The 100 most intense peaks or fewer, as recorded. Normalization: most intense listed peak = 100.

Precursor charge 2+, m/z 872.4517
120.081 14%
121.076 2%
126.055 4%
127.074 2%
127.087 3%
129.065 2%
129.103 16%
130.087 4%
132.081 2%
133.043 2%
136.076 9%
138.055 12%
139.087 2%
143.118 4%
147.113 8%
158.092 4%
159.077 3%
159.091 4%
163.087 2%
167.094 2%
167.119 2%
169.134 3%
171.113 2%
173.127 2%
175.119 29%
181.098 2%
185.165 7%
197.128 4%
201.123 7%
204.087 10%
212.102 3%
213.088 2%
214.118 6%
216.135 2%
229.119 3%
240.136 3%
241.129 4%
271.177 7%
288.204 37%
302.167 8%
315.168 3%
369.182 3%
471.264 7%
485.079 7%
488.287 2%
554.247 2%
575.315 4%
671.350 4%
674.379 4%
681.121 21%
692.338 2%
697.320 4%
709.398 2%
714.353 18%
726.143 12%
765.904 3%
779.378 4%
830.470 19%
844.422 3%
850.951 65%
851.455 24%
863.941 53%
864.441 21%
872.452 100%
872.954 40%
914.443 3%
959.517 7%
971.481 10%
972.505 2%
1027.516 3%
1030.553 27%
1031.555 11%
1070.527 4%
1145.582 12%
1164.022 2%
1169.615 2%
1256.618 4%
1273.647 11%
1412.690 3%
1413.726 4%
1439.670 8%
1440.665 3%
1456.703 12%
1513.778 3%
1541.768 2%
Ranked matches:
#1 [Carbamyl]-AVTRQDAEGVVSAELR	90%
Elemental formula: C71H122N24O27
Calculated monoisotopic mass: 1742.8911 Da
Mass error: -1.3 ppm
Share of listed intensity explained: 60%
Fragment annotation: y1-NH3 at 158.092, internal SA at 159.077, internal VT-CO at 173.127, y1 at 175.119, internal VT at 201.123, b2 at 214.118, y2-NH3 at 271.177, y2 at 288.204, b3 at 315.168, b4 at 471.264, y4 at 488.287, y5 at 575.315, y6 at 674.379, b6-NH3 at 697.320, b6 at 714.353, y14++ at 765.904, y8 at 830.470, parent-NH3++ at 863.941, parent-NH3++ M+1 at 864.441, parent++ at 872.452, parent++ M+1 at 872.954, b8 at 914.443, y9 at 959.517, y10 at 1030.553, y10 M+1 at 1031.555, b10 at 1070.527, y11 at 1145.582, b11 at 1169.615, b12 at 1256.618, y12 at 1273.647, y13-NH3 at 1412.690, b14-NH3 at 1439.670, b14-NH3 M+1 at 1440.665, b14 at 1456.703, y14-NH3 at 1513.778

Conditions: Sampled organism(s): Arabidopsis thaliana. The sample: strain: Col-0; genotype: wild type; extract: heat-stable protein fraction. Protease for the digest: trypsin. Fragmentation: HCD; instrument: Q Exactive HF.